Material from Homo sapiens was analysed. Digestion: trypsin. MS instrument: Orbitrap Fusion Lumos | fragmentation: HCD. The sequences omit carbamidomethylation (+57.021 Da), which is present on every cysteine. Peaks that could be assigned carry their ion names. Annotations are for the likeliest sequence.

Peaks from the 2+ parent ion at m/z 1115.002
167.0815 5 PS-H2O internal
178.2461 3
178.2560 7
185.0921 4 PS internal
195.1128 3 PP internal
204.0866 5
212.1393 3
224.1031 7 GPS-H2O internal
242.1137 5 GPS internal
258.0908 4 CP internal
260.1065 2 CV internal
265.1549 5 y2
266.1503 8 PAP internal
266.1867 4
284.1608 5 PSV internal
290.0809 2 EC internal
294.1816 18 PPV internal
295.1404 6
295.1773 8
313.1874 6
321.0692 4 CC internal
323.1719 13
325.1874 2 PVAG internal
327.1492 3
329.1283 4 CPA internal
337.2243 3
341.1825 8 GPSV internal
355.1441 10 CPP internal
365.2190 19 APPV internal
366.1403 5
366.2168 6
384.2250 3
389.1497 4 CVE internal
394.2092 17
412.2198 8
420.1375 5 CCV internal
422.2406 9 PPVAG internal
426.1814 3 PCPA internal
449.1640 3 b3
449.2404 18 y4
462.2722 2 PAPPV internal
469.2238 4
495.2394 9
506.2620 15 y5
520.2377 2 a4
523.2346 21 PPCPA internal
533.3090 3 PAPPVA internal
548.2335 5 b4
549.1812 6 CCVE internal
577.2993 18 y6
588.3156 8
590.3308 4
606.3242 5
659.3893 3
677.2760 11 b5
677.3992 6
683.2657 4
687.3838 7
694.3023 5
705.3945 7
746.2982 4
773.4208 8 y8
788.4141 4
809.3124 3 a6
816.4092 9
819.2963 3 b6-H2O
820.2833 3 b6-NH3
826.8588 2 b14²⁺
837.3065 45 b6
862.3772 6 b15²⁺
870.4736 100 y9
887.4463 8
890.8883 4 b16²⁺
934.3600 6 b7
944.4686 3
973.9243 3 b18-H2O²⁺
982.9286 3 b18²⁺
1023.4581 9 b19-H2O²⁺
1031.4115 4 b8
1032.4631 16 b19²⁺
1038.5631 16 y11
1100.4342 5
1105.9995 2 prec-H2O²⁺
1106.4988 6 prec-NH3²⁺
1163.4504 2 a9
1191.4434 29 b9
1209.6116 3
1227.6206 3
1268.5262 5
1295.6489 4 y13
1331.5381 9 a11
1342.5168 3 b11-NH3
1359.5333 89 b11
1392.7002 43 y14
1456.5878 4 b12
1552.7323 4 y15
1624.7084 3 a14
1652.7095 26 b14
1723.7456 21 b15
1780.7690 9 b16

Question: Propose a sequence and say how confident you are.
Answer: KCCVECPPCPAPPVAGPSVF (0.99)

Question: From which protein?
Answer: Immunoglobulin heavy constant gamma 2 (IGHG2, P01859), residues 101 to 120.